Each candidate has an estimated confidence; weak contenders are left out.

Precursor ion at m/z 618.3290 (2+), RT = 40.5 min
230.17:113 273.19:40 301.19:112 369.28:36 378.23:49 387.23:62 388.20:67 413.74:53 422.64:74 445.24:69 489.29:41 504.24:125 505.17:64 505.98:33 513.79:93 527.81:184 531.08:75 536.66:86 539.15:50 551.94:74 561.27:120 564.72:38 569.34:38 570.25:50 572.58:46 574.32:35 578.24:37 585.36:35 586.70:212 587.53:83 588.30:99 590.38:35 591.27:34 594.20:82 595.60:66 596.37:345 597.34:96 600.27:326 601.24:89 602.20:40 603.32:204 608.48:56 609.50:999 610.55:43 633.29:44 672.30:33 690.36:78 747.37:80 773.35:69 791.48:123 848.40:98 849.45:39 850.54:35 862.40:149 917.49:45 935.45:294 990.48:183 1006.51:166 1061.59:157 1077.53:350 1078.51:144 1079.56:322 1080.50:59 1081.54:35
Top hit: [+229.1629]-ASTNSTAQAR (prob. 99%)
Mods: a TMT 6/10/11-plex tag on the N-terminus
Molecular formula: C46[13C]4H87N16[15N]O19
Calculated monoisotopic mass: 1234.6469 Da
Intensity explained: 41%
Protein match: Guanine nucleotide-binding protein subunit gamma (Gng12, A0A8I6GAY3)
Observed mass: 1234.643 Da
Cleavage: one end was not made by the enzyme
Residues whose order the peaks leave open: none
Fragment ions: a1+ (273.19), b1+ (301.19), b2+ (388.20), y4+ (445.24), b3+ (489.29), b4-H2O+ (585.36), b4+ (603.32), parent-H2O++ (609.50), y6+ (633.29), b5-H2O+ (672.30), b5+ (690.36), y7+ (747.37), b6-H2O+ (773.35), b6+ (791.48), y8+ (848.40), y8+ isotope (849.45), b7+ (862.40), y9-H2O+ (917.49), y9+ (935.45), b8+ (990.48), b9+ (1061.59)

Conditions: This sample is of Rattus norvegicus origin. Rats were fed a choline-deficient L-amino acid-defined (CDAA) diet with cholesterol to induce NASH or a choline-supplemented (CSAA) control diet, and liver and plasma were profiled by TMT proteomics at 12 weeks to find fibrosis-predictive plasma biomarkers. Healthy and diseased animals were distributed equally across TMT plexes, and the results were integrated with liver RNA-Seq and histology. The sample: strain: Han Wistar (RjHan:WI); time: 12 weeks on diet; diet: CDAA and CSAA animals mixed in one TMT plex. The protein sample was treated with trypsin for digestion. Note that the data were acquired on Orbitrap Fusion Lumos with CID fragmentation. Fragment tolerance: 0.5 m/z.